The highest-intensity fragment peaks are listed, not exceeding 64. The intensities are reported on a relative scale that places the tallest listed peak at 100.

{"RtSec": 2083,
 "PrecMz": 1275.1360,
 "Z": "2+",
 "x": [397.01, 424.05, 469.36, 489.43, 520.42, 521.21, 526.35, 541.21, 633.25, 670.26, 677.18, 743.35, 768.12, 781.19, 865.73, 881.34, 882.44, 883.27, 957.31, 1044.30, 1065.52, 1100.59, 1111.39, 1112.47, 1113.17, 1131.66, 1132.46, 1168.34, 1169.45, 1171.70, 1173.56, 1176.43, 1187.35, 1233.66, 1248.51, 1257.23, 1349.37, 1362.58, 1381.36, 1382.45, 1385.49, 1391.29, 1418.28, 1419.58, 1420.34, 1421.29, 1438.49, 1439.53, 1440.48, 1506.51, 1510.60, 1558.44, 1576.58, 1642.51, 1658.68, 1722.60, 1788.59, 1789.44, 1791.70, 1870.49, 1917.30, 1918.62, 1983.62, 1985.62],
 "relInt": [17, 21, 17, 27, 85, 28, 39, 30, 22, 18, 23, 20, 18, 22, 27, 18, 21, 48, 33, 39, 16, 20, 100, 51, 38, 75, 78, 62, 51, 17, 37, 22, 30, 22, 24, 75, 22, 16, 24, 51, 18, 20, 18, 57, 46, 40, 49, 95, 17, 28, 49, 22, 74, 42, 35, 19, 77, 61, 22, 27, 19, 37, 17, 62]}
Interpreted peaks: y5 633.25; y7 881.34; y8 1044.30; y9 1131.66; y11 1381.36; y12 1438.49; y16 1788.59; b11 1111.39; b12 1168.34; b14 1418.28; b7-H2O 743.35; b10-NH3 957.31; b11 M+1 1112.47; b12 M+1 1169.45; y16 M+1 1789.44
First choice: TMSAQIEGGVHGLHSYTFLPFTR
Posterior probability: 90%
Mods: none
Calculated monoisotopic mass: 2548.2533 Da
Precursor mass error: +1.6 ppm
Matched intensity: 30%
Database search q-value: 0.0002
Order taken from the database: T1-E7, G8-H11, L13-H14, T17-F18, L19-R23

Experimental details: The material is from Mus musculus. Digestion enzyme: trypsin. The mass spectrometer was LTQ Orbitrap Velos. Fragment masses are of low resolution, good to about 0.5 m/z.